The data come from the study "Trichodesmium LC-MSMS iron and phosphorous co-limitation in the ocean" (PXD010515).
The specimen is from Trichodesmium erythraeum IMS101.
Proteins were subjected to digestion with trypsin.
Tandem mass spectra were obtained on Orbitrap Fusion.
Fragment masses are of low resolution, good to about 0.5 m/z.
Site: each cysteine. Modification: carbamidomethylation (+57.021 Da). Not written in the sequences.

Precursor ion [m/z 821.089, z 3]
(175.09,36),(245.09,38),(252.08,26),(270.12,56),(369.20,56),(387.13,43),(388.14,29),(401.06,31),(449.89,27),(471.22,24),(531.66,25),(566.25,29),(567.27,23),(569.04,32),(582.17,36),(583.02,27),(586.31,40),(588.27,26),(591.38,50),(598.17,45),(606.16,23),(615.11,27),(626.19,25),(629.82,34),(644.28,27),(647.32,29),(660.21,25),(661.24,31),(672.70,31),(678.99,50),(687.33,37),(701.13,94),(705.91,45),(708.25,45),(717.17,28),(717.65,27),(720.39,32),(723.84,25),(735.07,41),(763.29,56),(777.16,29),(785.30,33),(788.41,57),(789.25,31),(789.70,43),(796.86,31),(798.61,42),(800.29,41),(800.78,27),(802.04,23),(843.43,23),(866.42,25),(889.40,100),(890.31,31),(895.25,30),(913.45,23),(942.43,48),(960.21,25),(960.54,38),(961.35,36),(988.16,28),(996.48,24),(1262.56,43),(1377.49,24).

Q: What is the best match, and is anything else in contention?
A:
- SVTVVVNDGNVDSNTATTTINIAR (prob. 99%)

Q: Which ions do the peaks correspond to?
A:
- 889.40: y8
- 701.13: b14++
- 788.41: y7
- 369.20: b4-H2O
- 270.12: b3-H2O
- 591.38: b12-H2O++
- 1262.56: y12
- 387.13: b4
- 586.31: y5
- 960.54: y9
- 687.33: y6
- 175.09: y1
- 890.31: y8 M+1
- 789.25: y7 M+1
- 644.28: b13++
- 588.27: y11++
- 1377.49: y13
- 843.43: a9